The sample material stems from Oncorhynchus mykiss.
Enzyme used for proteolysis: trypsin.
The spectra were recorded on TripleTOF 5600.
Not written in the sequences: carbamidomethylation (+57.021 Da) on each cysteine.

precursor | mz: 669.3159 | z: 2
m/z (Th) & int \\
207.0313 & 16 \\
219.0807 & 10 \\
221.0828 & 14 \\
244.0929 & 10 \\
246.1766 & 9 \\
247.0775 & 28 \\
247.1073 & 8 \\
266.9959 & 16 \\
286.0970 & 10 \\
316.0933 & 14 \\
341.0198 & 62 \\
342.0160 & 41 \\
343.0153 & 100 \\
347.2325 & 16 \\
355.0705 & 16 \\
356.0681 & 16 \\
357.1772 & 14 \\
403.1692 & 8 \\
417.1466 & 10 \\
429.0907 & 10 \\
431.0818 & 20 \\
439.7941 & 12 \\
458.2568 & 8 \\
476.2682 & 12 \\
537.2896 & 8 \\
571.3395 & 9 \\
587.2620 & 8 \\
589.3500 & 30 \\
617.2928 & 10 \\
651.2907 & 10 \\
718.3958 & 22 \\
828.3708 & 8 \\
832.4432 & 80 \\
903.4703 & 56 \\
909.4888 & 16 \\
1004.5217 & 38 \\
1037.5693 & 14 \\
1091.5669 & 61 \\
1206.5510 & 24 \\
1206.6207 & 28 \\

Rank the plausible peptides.
MDSTANEIETVK, 99%

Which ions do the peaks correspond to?
a2 (219.0807), internal NE (244.0929), y2 (246.1766), b2 (247.0775), b3-H2O (316.0933), y3 (347.2325), internal NEI (357.1772), b4-H2O (417.1466), y4-H2O (458.2568), y4 (476.2682), y5-H2O (571.3395), y5 (589.3500), y6 (718.3958), y7 (832.4432), y8 (903.4703), y9 (1004.5217), y10 (1091.5669)